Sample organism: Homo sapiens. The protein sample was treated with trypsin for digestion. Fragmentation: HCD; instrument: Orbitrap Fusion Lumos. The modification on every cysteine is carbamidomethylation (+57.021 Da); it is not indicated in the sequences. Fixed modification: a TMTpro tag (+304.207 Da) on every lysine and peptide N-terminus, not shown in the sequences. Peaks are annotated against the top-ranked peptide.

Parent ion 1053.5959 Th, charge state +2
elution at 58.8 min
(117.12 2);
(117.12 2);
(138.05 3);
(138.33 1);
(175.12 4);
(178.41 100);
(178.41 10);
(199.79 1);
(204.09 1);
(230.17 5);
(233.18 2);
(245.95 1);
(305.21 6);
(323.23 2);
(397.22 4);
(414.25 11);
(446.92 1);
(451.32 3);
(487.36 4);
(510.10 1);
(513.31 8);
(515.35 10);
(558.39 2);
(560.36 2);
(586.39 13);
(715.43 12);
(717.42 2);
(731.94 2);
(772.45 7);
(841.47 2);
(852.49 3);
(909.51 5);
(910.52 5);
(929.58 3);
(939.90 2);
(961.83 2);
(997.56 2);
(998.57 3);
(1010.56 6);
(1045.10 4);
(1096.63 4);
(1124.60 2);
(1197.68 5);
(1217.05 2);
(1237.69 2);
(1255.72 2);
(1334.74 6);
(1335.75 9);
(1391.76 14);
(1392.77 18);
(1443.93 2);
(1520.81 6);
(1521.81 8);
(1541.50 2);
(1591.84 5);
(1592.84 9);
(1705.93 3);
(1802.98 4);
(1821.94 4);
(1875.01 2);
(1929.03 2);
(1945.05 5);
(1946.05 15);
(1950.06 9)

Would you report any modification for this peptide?
Modifications to report: none.

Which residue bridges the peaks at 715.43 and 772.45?
The interval measures 57.02 and matches glycine (G), residue mass 57.02.

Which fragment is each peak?
y1 +R at 175.12, y4 +PAA at 414.25, y5 +V at 513.31, y8 +PIE at 852.49, y9 +G at 909.51, y10 +T at 1010.56, y12 +QV at 1237.69, y13 +P at 1334.74, y14 +G at 1391.76, y15 +E at 1520.81, y16 +A at 1591.84, b2 +PL at 515.35, b3 +A at 586.39, b4 +E at 715.43, b5 +G at 772.45, b7 +PQ at 997.56, b8 +V at 1096.63, b9 +T at 1197.68, y4-NH3 at 397.22, a2 at 487.36, a3 at 558.39, intact tag at 305.21, y9 13C at 910.52, y13 13C at 1335.75, y14 13C at 1392.77, y15 13C at 1521.81, y16 13C at 1592.84

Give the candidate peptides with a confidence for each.
#1 PLAEGPQVTGPIEVPAAR (near certain, 99%)

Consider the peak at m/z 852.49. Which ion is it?
Identity of m/z 852.49: y8 - the last 8 residues (PIEVPAAR), charge 1+.